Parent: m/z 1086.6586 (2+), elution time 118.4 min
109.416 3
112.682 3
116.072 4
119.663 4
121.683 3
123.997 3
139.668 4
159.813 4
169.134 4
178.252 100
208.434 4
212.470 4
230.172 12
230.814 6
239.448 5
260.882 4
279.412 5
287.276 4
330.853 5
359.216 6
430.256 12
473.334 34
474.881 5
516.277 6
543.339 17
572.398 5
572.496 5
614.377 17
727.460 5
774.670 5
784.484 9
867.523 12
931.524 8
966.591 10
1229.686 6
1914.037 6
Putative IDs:
- [TMT6plex]-EAIALGM[Oxidation]VPVGGLFVPK[TMT6plex] | 0.99
Elemental formula: C96[13C]8H172N20[15N]2O25S | Monoisotopic mass: 2171.2794 Da
Ion assignments: 473.334 (y2 +PK[TMT6plex]), 572.398 (y3 +V), 359.216 (b1 +[TMT6plex]-E), 430.256 (b2 +A), 543.339 (b3 +I), 614.377 (b4 +A), 727.460 (b5 +L), 784.484 (b6 +G), 931.524 (b7 +M[Oxidation]), 867.523 (b7-CH4SO), 966.591 (b8-CH4SO), 230.172 (cleaved tag)

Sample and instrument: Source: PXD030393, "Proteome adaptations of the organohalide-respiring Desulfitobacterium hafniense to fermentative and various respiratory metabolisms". This one is from Desulfitobacterium hafniense DCB-2. The sample: strain: DCB-2; material: cells; extract: OFF-Gel peptide fraction; fraction: 05. Protease used: trypsin. These are HCD spectra acquired on Orbitrap Fusion Lumos.